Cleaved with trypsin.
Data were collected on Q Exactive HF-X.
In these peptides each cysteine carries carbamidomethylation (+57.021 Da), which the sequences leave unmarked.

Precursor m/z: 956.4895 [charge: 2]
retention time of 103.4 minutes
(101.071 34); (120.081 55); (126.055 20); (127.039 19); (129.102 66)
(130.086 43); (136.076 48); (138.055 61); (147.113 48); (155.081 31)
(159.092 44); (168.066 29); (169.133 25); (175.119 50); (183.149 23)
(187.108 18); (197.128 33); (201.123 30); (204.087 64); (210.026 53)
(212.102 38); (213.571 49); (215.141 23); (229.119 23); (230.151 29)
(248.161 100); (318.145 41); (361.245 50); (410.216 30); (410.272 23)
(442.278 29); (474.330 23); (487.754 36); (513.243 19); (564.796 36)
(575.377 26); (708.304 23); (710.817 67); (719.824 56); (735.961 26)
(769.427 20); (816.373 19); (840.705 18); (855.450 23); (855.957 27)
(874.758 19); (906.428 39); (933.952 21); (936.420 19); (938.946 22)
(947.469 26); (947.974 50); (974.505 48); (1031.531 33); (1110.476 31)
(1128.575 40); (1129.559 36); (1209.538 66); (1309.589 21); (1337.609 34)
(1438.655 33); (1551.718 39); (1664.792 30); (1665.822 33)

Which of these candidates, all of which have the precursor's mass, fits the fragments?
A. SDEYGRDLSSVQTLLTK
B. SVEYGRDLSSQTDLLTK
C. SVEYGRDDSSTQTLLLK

A, i.e. SDEYGRDLSSVQTLLTK.

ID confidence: 99%
Interpreted peaks:
147.113: y1
248.161: y2
361.245: y3
474.330: y4
575.377: y5
855.450: y15²⁺
708.304: b6
936.420: b8
1110.476: b10
1209.538: b11
1337.609: b12
1438.655: b13
719.824: b13²⁺
1551.718: b14
1664.792: b15
129.102: y1-H2O
130.086: y1-NH3
230.151: y2-H2O
710.817: b13-H2O²⁺
947.469: precursor-H2O²⁺
947.974: precursor-NH3²⁺
101.071: immonium Q
136.076: immonium Y
855.957: y15²⁺ 13C